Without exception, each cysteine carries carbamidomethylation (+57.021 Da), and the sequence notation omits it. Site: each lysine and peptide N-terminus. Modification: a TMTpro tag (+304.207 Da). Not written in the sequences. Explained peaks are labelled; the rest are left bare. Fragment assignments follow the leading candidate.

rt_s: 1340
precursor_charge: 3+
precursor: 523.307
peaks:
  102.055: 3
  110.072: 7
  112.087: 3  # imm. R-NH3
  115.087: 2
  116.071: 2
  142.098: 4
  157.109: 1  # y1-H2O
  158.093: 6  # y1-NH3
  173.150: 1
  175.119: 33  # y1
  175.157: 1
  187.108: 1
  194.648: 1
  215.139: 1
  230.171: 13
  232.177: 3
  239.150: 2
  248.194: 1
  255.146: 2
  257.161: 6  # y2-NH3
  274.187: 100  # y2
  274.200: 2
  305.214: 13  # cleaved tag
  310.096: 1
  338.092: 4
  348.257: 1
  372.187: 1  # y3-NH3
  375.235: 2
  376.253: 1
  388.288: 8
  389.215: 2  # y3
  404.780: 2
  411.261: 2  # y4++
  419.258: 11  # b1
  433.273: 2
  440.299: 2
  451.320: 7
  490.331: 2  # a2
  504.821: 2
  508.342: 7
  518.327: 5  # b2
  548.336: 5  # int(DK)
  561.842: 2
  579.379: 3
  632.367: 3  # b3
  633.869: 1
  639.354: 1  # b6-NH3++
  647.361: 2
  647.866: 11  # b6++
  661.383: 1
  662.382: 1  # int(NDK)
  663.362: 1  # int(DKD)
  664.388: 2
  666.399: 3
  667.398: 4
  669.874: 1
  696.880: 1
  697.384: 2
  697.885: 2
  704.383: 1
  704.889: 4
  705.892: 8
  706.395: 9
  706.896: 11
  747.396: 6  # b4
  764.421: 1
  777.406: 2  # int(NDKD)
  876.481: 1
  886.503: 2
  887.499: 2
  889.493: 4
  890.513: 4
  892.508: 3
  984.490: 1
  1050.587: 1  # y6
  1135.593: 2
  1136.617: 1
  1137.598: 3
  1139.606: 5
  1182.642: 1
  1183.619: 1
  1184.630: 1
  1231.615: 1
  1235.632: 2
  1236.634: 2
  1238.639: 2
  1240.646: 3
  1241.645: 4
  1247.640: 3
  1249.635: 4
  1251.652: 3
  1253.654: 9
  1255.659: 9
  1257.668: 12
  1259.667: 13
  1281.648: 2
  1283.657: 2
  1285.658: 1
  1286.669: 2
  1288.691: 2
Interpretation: NVNDKDVR
Estimated confidence: 0.99
PTMs: only the fixed ones | Chemical formula: C54[13C]14H116N16[15N]4O21 | Intensity explained: 46% | Bond coverage: 7 of 7 | Stretches of unproven order: none

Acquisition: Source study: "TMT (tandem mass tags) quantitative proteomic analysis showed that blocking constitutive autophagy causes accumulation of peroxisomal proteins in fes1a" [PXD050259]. In terms of species, the sample is from Arabidopsis thaliana. Sample details: material: seedlings; medium: MS solid medium. The protease here was trypsin. The measurements used Q Exactive HF as the mass spectrometer and HCD for fragmentation.